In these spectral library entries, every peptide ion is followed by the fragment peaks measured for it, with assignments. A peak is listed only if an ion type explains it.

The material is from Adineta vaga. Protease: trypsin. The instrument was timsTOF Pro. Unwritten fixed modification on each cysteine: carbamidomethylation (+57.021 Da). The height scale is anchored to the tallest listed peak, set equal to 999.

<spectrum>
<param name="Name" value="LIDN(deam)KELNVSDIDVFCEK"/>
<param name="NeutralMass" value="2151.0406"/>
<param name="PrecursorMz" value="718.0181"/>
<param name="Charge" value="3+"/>
<masses>308.11 431.18 436.19 457.24 471.25 564.30 564.81 583.26 612.81 621.82 669.85 682.32 712.34 714.37 735.87 797.35 827.45 905.93 910.43 924.47 941.49 954.44 963.44 963.94 1019.99 1020.48 1025.46 1040.56 1112.49 1242.61 1325.61</masses>
<heights>69 54 87 88 191 52 58 492 96 256 50 382 133 156 58 999 78 89 311 60 612 83 361 663 79 128 476 262 406 105 67</heights>
<assignment>"internal-FC" "internal-SDID" "y3" "b4" "b8^2+" "b10^2+" "b10^2+ isotope" "y4" "b11-H2O^2+" "b11^2+" "b12-NH3^2+" "y5" "precursor-NH3^3+" "b6" "b13^2+" "y6" "b7" "y15^2+" "y7" "b8-NH3" "b8" "y16-H2O^2+" "y16^2+" "y16^2+ isotope" "y17^2+" "y17^2+ isotope" "y8" "b9" "y9" "b11" "y11"</assignment>
</spectrum>
Confidence in the match: 98%

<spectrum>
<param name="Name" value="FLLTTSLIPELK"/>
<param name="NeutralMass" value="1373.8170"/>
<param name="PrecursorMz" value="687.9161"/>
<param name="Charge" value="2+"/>
<masses>233.17 260.20 261.16 328.22 371.23 374.25 441.77 457.28 475.29 486.29 492.29 548.84 576.34 599.38 605.38 645.36 678.91 712.46 758.44 799.49 900.54 983.58 1001.59 1096.66 1097.67 1114.67</masses>
<heights>256 52 289 58 59 44 47 85 67 999 61 118 37 394 74 53 62 306 60 472 758 41 694 47 58 557</heights>
<assignment>"a2" "y2" "b2" "internal-LLT" "y3-H2O" "b3" "y8-H2O^2+" "b4-H2O" "b4" "y4" "y9-H2O^2+" "y10-H2O^2+" "b5" "y5" "y11-H2O^2+" "b6-H2O" "precursor-H2O^2+" "y6" "b7-H2O" "y7" "y8" "y9-H2O" "y9" "y10-H2O" "y10-H2O isotope" "y10"</assignment>
</spectrum>
Confidence in the match: 99%

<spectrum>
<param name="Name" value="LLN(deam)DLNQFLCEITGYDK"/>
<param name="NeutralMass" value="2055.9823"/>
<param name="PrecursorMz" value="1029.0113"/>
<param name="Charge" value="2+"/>
<masses>262.14 425.20 457.23 482.23 570.32 583.27 656.36 667.33 684.36 696.36 795.39 812.41 825.40 849.41 915.92 941.46 959.49 972.45 985.43 1020.48 1098.51 1245.59 1373.64 1487.67</masses>
<heights>260 257 552 983 442 999 124 227 306 232 141 293 162 107 451 121 270 146 346 602 344 213 129 169</heights>
<assignment>"y2" "y3" "b4" "y4" "b5" "y5" "a6" "b6-NH3" "b6" "y6" "b7-NH3" "b7" "y7" "y14-H2O^2+" "y15^2+" "b8-H2O" "b8" "y16^2+" "y8" "precursor-NH3^2+" "y9" "y10" "y11" "y12"</assignment>
</spectrum>
Confidence in the match: 85%